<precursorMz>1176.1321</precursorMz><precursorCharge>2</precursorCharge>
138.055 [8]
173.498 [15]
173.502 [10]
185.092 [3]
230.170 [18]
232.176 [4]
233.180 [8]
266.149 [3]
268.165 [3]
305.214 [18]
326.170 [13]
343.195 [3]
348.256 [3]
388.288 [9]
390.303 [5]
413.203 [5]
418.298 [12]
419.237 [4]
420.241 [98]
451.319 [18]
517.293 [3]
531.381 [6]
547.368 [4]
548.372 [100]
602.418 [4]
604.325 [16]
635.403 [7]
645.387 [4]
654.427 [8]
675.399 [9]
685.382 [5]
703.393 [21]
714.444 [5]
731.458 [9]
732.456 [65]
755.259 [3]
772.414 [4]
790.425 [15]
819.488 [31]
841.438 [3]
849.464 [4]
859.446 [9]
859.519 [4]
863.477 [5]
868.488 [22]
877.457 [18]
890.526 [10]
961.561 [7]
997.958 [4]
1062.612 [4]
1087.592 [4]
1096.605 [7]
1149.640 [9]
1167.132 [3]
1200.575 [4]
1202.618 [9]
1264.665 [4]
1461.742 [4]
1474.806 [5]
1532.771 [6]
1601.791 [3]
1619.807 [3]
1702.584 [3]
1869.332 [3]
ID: (+304.21)-DPSVSSPLDSTAASPSPK(+304.21) (prob. 99%)
Modifications: a TMTpro tag on the N-terminus and a TMTpro tag on K18
Molecular formula: C89[13C]14H169N21[15N]4O36
Theoretical neutral mass: 2350.2513 Da
Cleavages seen: 16 of 17
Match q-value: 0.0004
Protein match: Voltage-dependent T-type calcium channel subunit alpha-1G (Cacna1g, O54898)
Residues the ladder does not order: P7-L8
Annotated peaks: int PS = 185.092 | whole tag = 305.214 | int PLD = 326.170 | int SPLD = 413.203 | b1 = 420.241 | y1 = 451.319 | b2 = 517.293 | y2 = 548.372 | b3 = 604.325 | y3 = 635.403 | a4 = 675.399 | b4-H2O = 685.382 | b4 = 703.393 | y4-H2O = 714.444 | y4 = 732.456 | b5-H2O = 772.414 | b5 = 790.425 | y5 = 819.488 | a6 = 849.464 | b6-H2O = 859.446 | b6 = 877.457 | y6 = 890.526 | y7 = 961.561 | y8 = 1062.612 | b8 = 1087.592 | y9 = 1149.640 | prec-H2O 2+ = 1167.132 | b9 = 1202.618 | y10 = 1264.665 | b12 = 1461.742 | y12 = 1474.806 | b13 = 1532.771 | b14-H2O = 1601.791 | b14 = 1619.807

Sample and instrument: Source species: Rattus norvegicus. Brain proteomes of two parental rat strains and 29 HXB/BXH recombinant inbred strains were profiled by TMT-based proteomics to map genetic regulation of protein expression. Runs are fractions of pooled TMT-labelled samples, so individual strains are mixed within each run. Sample details: material: whole brain. The proteins had been digested by trypsin. Instrument: Orbitrap Fusion (fragmentation by HCD).